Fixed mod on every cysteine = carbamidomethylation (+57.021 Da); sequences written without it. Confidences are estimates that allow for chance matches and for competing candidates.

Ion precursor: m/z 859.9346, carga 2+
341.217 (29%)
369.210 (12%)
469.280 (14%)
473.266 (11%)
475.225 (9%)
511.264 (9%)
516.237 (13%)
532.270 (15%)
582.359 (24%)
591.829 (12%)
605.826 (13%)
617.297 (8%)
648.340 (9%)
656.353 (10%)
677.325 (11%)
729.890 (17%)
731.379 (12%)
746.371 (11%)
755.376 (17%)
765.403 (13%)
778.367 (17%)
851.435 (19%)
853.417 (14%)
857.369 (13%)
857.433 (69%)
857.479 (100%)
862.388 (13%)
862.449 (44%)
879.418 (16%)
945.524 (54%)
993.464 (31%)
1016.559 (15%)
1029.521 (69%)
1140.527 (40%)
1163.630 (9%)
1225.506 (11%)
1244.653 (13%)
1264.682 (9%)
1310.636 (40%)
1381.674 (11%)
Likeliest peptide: MEITSKPTALDELDR (prob. 90%)
Modifications: none; Elemental formula: C72H123N19O27S; Calculated monoisotopic mass: 1717.8557 Da; Error: -0.6 ppm; Share of listed intensity explained: 16%; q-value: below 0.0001; Observed mass: 1717.855 Da; Order not shown by the fragments: M1-E2, I3-T4, S5-K6, P7-D11, E12-R15
Ion assignments:
* 532.270 = y4
* 1029.521 = y9
* 1244.653 = y11
* 729.890 = y13²⁺
* 475.225 = b4
* 851.435 = precursor-NH3²⁺

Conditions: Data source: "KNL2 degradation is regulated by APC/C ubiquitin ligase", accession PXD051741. The specimen is from Arabidopsis thaliana. The peptides come from proteins digested with trypsin. For these measurements the instrument was maXis.